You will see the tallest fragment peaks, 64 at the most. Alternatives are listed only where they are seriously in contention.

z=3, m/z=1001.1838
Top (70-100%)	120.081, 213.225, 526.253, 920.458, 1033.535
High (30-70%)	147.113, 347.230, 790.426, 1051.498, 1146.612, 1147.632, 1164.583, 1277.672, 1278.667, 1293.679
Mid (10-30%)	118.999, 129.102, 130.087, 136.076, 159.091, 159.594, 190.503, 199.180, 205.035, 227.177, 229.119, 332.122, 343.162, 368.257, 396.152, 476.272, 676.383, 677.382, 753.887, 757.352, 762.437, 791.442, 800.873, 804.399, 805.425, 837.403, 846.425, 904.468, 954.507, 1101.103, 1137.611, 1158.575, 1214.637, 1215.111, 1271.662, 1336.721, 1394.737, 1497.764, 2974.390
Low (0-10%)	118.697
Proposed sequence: (pyro)-QFVRYINM(ox)LINDTTFLLDESLESLK
ID confidence: confident
Alternative assignments: -
Molecular formula: C136H213N31O43S; Calculated mass: 3000.5154 Da; Mass error: +4.7 ppm; Explained intensity: 70%; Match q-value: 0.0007; Observed mass: 3000.530 Da
Fragment matches: {"y1": 147.11, "y3": 347.23, "y4": 476.27, "y6": 676.38, "y7": 805.43, "y8": 920.46, "y9": 1033.54, "y10": 1146.61, "y11": 1293.68, "y12": 1394.74, "b6": 790.43, "b7": 904.47, "b8": 1051.50, "b8^2": 526.25, "b9": 1164.58, "b10": 1277.67, "b12^2": 753.89, "b13^2": 804.40, "y1-18": 129.10, "y1-17": 130.09, "b14-17^2": 846.43, "internal LI-28": 199.18, "internal LI": 227.18, "internal LD": 229.12, "internal IND": 343.16, "F immonium": 120.08, "Y immonium": 136.08, "b10 isotope": 1278.67}

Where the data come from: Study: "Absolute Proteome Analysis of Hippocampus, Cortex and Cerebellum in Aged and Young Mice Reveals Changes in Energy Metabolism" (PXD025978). Taxon: Mus musculus. Conditions of this sample: strain: C57BL/10J; extract: SDS lysate, MED FASP LysC and trypsin digest. Proteins were subjected to digestion with trypsin. The instrument was Q Exactive HF, and the fragmentation method was HCD.